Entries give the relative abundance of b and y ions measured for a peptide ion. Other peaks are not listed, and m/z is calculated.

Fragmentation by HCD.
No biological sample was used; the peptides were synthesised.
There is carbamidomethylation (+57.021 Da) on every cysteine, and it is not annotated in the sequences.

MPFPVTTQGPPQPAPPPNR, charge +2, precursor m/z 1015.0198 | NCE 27
175.12:40 [y1]
229.10:80 [b2]
376.17:310 [b3]
386.21:30 [y3]
483.27:170 [y4]
535.79:30 [y10 2+]
572.29:120 [b5]
580.32:999 [y5]
673.34:40 [b6]
729.38:40 [y14 2+]
748.41:430 [y7]
774.39:30 [b7]
827.44:500 [y16 2+]
876.47:20 [y8]
900.97:200 [y17 2+]
902.44:150 [b8]
949.50:110 [y18 2+]
959.47:140 [b9]
973.52:80 [y9]
1070.57:470 [y10]
1127.60:569 [y11]
1255.65:190 [y12]
1281.63:80 [b12]
1356.70:180 [y13]
1449.72:220 [b14]
1457.75:280 [y14]
1653.87:280 [y16]

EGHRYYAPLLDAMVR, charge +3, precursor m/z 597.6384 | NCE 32
175.12:140 [y1]
274.19:40 [y2]
322.15:20 [b5 2+]
403.68:180 [b6 2+]
405.23:90 [y3]
439.20:480 [b7 2+]
457.76:310 [y8 2+]
476.26:529 [y4]
480.23:50 [b4]
487.73:380 [b8 2+]
544.27:130 [b9 2+]
591.29:859 [y5]
600.81:20 [b10 2+]
643.29:70 [b5]
658.33:40 [b11 2+]
704.38:999 [y6]
734.39:50 [y12 2+]
802.92:10 [y13 2+]
806.36:160 [b6]
817.46:390 [y7]
877.40:869 [b7]
914.51:539 [y8]
974.45:10 [b8]
985.55:70 [y9]
1087.53:140 [b9]

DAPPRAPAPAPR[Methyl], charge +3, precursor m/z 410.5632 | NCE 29
187.07:80 [b2]
189.13:40 [y1]
227.64:140 [y4 2+]
286.19:70 [y2]
357.22:50 [y3]
425.26:50 [y8 2+]
454.28:270 [y4]
473.78:729 [y9 2+]
522.31:999 [y10 2+]
525.31:20 [y5]
608.32:20 [b6]
622.37:40 [y6]
693.40:40 [y7]
776.40:20 [b8]

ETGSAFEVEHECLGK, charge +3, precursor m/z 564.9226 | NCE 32
147.11:110 [y1]
204.13:260 [y2]
231.10:60 [b2]
317.22:70 [y3]
372.18:120 [y6 2+]
436.70:60 [y7 2+]
477.25:160 [y4]
486.23:280 [y8 2+]
550.76:350 [y9 2+]
606.29:230 [y5]
624.29:999 [y10 2+]
659.81:509 [y11 2+]
703.32:170 [y12 2+]
731.84:350 [y13 2+]
743.35:320 [y6]
782.36:40 [y14 2+]
872.39:300 [y7]
971.46:280 [y8]
1100.50:170 [y9]
1247.57:40 [y10]

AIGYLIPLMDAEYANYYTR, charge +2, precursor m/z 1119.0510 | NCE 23
175.12:30 [y1]
276.17:30 [y2]
405.21:170 [b4]
439.23:50 [y3]
518.30:749 [b5]
602.29:30 [y4]
631.38:999 [b6]
716.34:50 [y5]
728.43:30 [b7]
787.37:60 [y6]
803.86:200 [y13 2+]
841.52:40 [b8]
860.41:90 [y14 2+]
950.44:50 [y7]
972.56:80 [b9]
998.48:30 [y16 2+]
1026.99:60 [y17 2+]
1079.48:40 [y8]
1087.59:30 [b10]
1150.52:60 [y9]
1158.62:10 [b11]
1265.54:140 [y10]
1287.67:20 [b12]
1396.58:50 [y11]
1450.73:20 [b13]
1509.67:20 [y12]
1606.72:999 [y13]
1719.80:60 [y14]

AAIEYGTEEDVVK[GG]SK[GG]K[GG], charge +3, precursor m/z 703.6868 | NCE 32
131.08:40 [y1 2+]
143.08:250 [b2]
256.17:380 [b3]
261.16:789 [y1]
385.21:160 [b4]
416.74:80 [y4 2+]
466.27:70 [y5 2+]
503.29:410 [y2]
515.80:50 [y6 2+]
548.27:40 [b5]
573.32:40 [y7 2+]
590.33:969 [y3]
702.36:90 [y9 2+]
706.34:40 [b7]
752.88:100 [y10 2+]
781.39:240 [y11 2+]
832.46:999 [y4]
862.93:300 [y12 2+]
927.45:150 [y13 2+]
931.53:609 [y5]
983.99:40 [y14 2+]
1030.60:180 [y6]
1079.45:30 [b10]
1145.63:270 [y7]
1274.67:150 [y8]
1403.71:80 [y9]

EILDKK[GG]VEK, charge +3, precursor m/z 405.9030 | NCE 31
147.11:849 [y1]
188.12:20 [y3 2+]
243.13:100 [b2]
276.16:480 [y2]
356.22:20 [b3]
373.23:659 [y5 2+]
375.22:539 [y3]
430.75:729 [y6 2+]
471.24:150 [b4]
487.29:999 [y7 2+]
543.83:50 [y8 2+]
599.34:160 [b5]
617.36:60 [y4]
745.46:180 [y5]
860.48:320 [y6]
973.57:20 [y7]

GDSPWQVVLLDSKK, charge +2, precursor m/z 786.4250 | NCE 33
147.11:230 [y1]
173.06:77 [b2]
260.09:115 [b3]
275.21:115 [y2]
357.14:115 [b4]
362.24:423 [y3]
477.27:423 [y4]
543.22:115 [b5]
590.35:423 [y5]
608.36:154 [y10 2+]
656.88:999 [y11 2+]
671.28:77 [b6]
700.40:346 [y12 2+]
703.43:653 [y6]
770.35:115 [b7]
802.50:960 [y7]
869.42:77 [b8]
901.57:922 [y8]
1029.63:730 [y9]
1215.71:346 [y10]
1312.76:154 [y11]

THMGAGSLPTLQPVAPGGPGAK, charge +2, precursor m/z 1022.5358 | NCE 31
147.11:30 [y1]
218.15:20 [y2]
239.11:380 [b2]
370.15:230 [b3]
372.22:140 [y4]
427.18:60 [b4]
429.25:60 [y5]
486.27:60 [y6]
498.21:120 [b5]
555.23:100 [b6]
583.32:999 [y7]
642.27:120 [b7]
654.36:270 [y8]
755.35:280 [b8]
850.48:529 [y10]
903.48:20 [y20 2+]
953.45:20 [b10]
972.01:20 [y21 2+]
978.54:50 [y11]
1066.54:70 [b11]
1091.62:40 [y12]
1192.67:20 [y13]
1194.59:160 [b12]
1289.72:480 [y14]
1390.71:50 [b14]
1402.81:40 [y15]
1461.75:100 [b15]
1489.84:20 [y16]
1546.86:50 [y17]
1617.90:20 [y18]
1674.92:60 [y19]
1805.96:50 [y20]

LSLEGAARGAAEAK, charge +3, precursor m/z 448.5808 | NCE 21
147.11:10 [y1]
201.12:180 [b2]
218.15:70 [y2]
422.74:10 [y9 2+]
443.25:40 [b4]
451.25:240 [y10 2+]
515.77:370 [y11 2+]
563.80:20 [b12 2+]
572.31:989 [y12 2+]
615.83:999 [y13 2+]

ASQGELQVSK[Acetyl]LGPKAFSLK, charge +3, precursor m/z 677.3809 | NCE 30
147.11:100 [y1]
159.08:100 [b2]
260.20:40 [y2]
287.14:40 [b3]
344.16:50 [b4]
347.23:50 [y3]
395.74:10 [y7 2+]
424.26:50 [y8 2+]
473.20:40 [b5]
480.80:40 [y9 2+]
494.30:40 [y4]
565.33:50 [y5]
565.85:60 [y10 2+]
586.28:20 [b6]
609.37:410 [y11 2+]
658.90:529 [y12 2+]
722.93:470 [y13 2+]
779.47:629 [y14 2+]
790.48:90 [y7]
813.41:10 [b8]
843.99:200 [y15 2+]
847.50:290 [y8]
872.50:999 [y16 2+]
936.53:120 [y17 2+]
960.59:140 [y9]
980.05:20 [y18 2+]
1130.69:50 [y10]
1217.73:150 [y11]
1316.79:70 [y12]

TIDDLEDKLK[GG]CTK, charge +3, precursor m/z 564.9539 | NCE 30
147.11:80 [y1]
215.14:110 [b2]
330.17:30 [b3]
408.19:30 [y3]
446.26:20 [y6 2+]
503.77:40 [y7 2+]
568.29:50 [y8 2+]
624.83:100 [y9 2+]
650.33:50 [y4]
682.35:140 [y10 2+]
739.86:999 [y11 2+]
763.41:80 [y5]
796.40:80 [y12 2+]
891.51:30 [y6]
1006.53:40 [y7]
1135.58:20 [y8]

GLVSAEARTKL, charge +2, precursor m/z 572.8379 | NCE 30
132.10:20 [y1]
171.11:350 [b2]
260.20:40 [y2]
270.18:270 [b3]
357.21:100 [b4]
361.24:20 [y3]
394.73:40 [y7 2+]
428.25:30 [b5]
438.25:350 [y8 2+]
487.79:599 [y9 2+]
507.29:50 [b10 2+]
517.35:50 [y4]
544.33:40 [y10 2+]
557.29:20 [b6]
588.38:190 [y5]
717.43:290 [y6]
784.43:40 [b8]
788.46:310 [y7]
875.49:999 [y8]
885.48:40 [b9]
974.56:200 [y9]